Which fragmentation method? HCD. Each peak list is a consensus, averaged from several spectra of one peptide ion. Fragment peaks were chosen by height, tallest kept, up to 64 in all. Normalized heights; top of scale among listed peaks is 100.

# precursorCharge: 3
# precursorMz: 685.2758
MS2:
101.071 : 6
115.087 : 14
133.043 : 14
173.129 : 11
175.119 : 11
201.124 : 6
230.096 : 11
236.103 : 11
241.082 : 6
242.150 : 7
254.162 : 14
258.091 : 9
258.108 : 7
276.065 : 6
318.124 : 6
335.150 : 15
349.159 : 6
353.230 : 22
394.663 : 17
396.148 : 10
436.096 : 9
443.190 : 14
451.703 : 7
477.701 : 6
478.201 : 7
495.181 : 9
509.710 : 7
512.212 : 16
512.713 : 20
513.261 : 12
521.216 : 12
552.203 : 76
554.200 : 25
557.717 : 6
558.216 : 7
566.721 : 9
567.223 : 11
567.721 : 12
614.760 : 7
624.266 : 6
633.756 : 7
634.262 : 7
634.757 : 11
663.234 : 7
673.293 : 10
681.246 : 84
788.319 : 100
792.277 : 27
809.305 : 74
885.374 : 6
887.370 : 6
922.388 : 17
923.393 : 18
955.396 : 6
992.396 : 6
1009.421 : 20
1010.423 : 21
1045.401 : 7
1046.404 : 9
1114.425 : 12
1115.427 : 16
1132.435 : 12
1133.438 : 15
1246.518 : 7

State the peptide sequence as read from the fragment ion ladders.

With m/z 685.2758 and charge 3+, the precursor has a neutral mass of 2052.806 Da.

y ladder (C-terminus first), start = water + proton (19.018):
y1 175.119: +156.101 = R
y 335.150: +160.031 = a gap that may be C + G (this step gives no order)
y 495.181: +160.031 = a gap that may be C + G (this step gives no order)
y 552.203: +57.022 = G
y 681.246: +129.043 = E
y 809.305: +128.059 = Q
y 922.388: +113.083 = L/I
y 1009.421: +87.033 = S
MH+ - last y ion: 1044.39 = an unresolved gap

We read the b series from the N-terminus, starting from a proton (1.007):
b2 254.162: +253.155 = a gap that may be P + R (this step gives no order)
b3 353.230: +99.068 = V
b 513.261: +160.031 = a gap that may be C + G (this step gives no order)
b 673.293: +160.032 = a gap that may be C + G (this step gives no order)
b 788.319: +115.026 = D
b 885.374: +97.055 = P
b 1045.401: +160.027 = a gap that may be C + G (this step gives no order)
b 1132.435: +87.034 = S

Reading, N- to C-terminus: <253.155>V<160.031><160.032>DP<160.027>SLQEG<160.031><160.031>R (unresolved stretches are given as masses). I and L are not distinguished.

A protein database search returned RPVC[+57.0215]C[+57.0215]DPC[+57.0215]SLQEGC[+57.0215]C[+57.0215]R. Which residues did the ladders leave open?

253.155 Da is RP, whose residues add up to 253.154.
160.031 Da is C[+57.0215], whose residues add up to 160.031.
160.032 Da is C[+57.0215], whose residues add up to 160.031.
160.027 Da is C[+57.0215], whose residues add up to 160.031.
160.031 Da is C[+57.0215], whose residues add up to 160.031.
160.031 Da is C[+57.0215], whose residues add up to 160.031.
Whole peptide: calculated 2052.806 Da, measured 2052.806.

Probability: 99%
Assignments: 175.119 -> y1; 335.150 -> y2; 495.181 -> y3; 552.203 -> y4; 681.246 -> y5; 809.305 -> y6; 922.388 -> y7; 1009.421 -> y8; 633.756 -> y10^2; 254.162 -> b2; 353.230 -> b3; 513.261 -> b4; 673.293 -> b5; 788.319 -> b6; 394.663 -> b6^2; 885.374 -> b7; 443.190 -> b7^2; 1045.401 -> b8; 1132.435 -> b9; 566.721 -> b9^2; 318.124 -> y2-NH3; 663.234 -> y5-H2O; 792.277 -> y6-NH3; 396.148 -> y6-H2O^2; 992.396 -> y8-NH3; 1114.425 -> b9-H2O; 557.717 -> b9-H2O^2; 173.129 -> internal SL-CO; 201.124 -> internal SL; 230.096 -> internal PC[+57.0215]-CO; 242.150 -> internal LQ; 258.091 -> internal PC[+57.0215]; 258.108 -> internal QE; 276.065 -> internal C[+57.0215]D; 436.096 -> internal C[+57.0215]C[+57.0215]D; 101.071 -> imm. Q; 133.043 -> imm. C(cam); 558.216 -> b9-H2O^2 iso1; 567.223 -> b9^2 iso1; 567.721 -> b9^2 iso2; 634.262 -> y10^2 iso1; 634.757 -> y10^2 iso2; 923.393 -> y7 iso1; 1010.423 -> y8 iso1; 1046.404 -> b8 iso1; 1115.427 -> b9-H2O iso1; 1133.438 -> b9 iso1